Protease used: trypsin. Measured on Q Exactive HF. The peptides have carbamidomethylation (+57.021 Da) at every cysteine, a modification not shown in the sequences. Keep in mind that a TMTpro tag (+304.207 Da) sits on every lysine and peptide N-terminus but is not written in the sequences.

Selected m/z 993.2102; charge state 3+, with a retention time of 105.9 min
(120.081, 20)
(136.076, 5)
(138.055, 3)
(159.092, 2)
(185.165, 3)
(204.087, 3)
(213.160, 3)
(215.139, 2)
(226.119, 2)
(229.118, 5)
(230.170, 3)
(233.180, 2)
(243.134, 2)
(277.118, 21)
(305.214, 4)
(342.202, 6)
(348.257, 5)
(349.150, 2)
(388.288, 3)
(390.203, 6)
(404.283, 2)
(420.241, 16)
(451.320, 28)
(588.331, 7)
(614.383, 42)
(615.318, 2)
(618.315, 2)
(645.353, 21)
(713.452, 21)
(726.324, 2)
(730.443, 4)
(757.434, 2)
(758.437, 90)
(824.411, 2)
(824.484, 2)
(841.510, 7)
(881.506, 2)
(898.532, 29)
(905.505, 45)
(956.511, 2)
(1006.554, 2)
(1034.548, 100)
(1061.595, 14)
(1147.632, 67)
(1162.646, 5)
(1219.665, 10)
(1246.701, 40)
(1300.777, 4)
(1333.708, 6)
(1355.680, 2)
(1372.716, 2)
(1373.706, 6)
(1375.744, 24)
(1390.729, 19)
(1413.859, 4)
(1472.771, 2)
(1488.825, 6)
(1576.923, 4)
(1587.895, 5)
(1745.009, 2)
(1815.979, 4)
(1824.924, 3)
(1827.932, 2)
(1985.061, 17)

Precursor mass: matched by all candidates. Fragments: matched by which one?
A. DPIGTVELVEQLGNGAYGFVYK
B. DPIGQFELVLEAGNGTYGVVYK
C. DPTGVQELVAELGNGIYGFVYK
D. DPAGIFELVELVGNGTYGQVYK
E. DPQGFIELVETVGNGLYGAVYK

Which one? D, DPAGIFELVELVGNGTYGQVYK. The counts of b and y ions that match are 4 for A, 4 for B, 4 for C, 22 for D and 6 for E.

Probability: 99%
Annotation:
1034.548 → b7+
758.437 → b5+
1147.632 → b8+
905.505 → b6+
614.383 → y2+
1246.701 → b9+
898.532 → y5+
451.320 → y1+
1375.744 → b10+
713.452 → y3+
277.118 → internal FE
645.353 → b4+
120.081 → immonium F
1390.729 → y10+
420.241 → b1+
1061.595 → y6+
1219.665 → y8+
841.510 → y4+
588.331 → b3+
1373.706 → y10-NH3+
390.203 → internal IFE
342.202 → internal ELV
1333.708 → y9+
1488.825 → b11+
1162.646 → y7+
136.076 → immonium Y
229.118 → internal VE
1587.895 → b12+
305.214 → intact tag
1815.979 → b15+
730.443 → a5+
213.160 → internal LV
185.165 → internal LV-CO
243.134 → internal EL
349.150 → internal YGQ
1472.771 → y11-NH3+
824.484 → y4-NH3+
1372.716 → y10-H2O+
226.119 → internal PAG
615.318 → internal PAGIFE
1006.554 → a7+
881.506 → y5-NH3+
215.139 → internal EL-CO